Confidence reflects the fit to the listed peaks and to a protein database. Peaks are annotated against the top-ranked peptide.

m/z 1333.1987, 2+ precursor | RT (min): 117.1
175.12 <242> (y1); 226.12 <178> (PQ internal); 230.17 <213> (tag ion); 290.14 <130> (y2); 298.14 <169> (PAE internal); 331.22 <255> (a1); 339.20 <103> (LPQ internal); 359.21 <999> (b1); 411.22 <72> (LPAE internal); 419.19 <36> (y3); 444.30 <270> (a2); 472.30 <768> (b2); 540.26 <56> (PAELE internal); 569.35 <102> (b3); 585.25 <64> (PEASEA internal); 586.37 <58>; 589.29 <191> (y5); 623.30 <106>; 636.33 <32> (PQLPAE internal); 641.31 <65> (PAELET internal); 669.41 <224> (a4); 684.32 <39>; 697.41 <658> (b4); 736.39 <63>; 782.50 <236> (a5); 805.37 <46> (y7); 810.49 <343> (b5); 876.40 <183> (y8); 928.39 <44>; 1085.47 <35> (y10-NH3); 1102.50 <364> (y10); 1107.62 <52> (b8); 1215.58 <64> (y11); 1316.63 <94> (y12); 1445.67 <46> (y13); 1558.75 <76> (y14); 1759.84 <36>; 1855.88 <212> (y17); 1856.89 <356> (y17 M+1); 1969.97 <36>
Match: [TMT6plex]-ELPQLPAELETIPEASEAVEDR (very likely)
Bonds covered: 16 of 21; Neutral mass: 2664.383 Da; Stretches of unproven order: P6-E8, P13-E14, S16-E17, A18-V19

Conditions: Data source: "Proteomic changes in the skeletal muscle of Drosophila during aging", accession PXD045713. Organism of origin: Drosophila melanogaster. Recorded for this sample: run type: fraction series; strain: w1118; material: thorax (skeletal muscle), male; mixed conditions: age 1 week and 8 weeks; fraction: 4. Digested with trypsin. Mass spectrometer: Orbitrap Fusion. Fragmentation method: HCD.